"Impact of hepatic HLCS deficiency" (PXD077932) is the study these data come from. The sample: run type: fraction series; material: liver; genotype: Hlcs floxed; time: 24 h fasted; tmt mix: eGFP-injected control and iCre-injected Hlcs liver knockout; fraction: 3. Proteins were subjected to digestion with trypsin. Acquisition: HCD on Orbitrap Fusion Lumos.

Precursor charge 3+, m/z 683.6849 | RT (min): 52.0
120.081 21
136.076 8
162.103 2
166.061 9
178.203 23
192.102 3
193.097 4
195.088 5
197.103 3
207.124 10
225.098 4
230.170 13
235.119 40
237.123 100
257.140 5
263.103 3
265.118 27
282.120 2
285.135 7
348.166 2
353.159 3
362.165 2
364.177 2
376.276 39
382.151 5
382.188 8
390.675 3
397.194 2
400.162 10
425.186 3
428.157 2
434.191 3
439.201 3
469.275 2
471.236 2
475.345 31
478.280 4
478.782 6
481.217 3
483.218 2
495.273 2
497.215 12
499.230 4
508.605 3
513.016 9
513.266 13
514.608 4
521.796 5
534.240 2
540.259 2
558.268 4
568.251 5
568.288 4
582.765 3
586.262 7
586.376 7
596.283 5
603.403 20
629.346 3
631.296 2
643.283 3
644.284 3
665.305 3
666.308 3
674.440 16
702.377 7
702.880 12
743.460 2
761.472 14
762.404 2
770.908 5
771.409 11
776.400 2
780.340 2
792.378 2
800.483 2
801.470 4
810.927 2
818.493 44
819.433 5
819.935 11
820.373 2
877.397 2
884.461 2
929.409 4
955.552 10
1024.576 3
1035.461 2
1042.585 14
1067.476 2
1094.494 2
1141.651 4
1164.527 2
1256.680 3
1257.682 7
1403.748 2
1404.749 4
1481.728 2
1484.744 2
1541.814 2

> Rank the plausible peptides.
  TYFPHFDVSHGSAQVK[TMT6plex] (near certain, 99%)

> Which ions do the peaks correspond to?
{"imm. F": 120.081, "imm. Y": 136.076, "int(HG)": 195.088, "int(SH-CO)": 197.103, "int(PH-CO)": 207.124, "int(SH)": 225.098, "whole tag": 230.170, "int(PH)": 235.119, "a2": 237.123, "int(HF-CO)": 257.140, "int(FD)": 263.103, "b2": 265.118, "int(SHG)": 282.120, "int(HF)": 285.135, "int(HGSA)": 353.159, "y1": 376.276, "int(FPH)": 382.188, "int(HFD)": 400.162, "y7-H2O++": 469.275, "y2": 475.345, "y7++": 478.280, "int(PHFD)": 497.215, "int(HFDV)": 499.230, "y8++": 521.796, "y3-NH3": 586.376, "int(PHFDV)": 596.283, "y3": 603.403, "y4": 674.440, "y11++": 702.377, "y11++ isotope": 702.880, "y5-H2O": 743.460, "y5": 761.472, "y12++": 770.908, "y6-H2O": 800.483, "y6-NH3": 801.470, "y13-NH3++": 810.927, "y6": 818.493, "y13++": 819.433, "y14-NH3++": 884.461, "y7": 955.552, "y8-H2O": 1024.576, "y8": 1042.585, "b9": 1094.494, "y9": 1141.651, "y10": 1256.680, "y11": 1403.748, "y11 isotope": 1404.749}

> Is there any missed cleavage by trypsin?
No site was missed.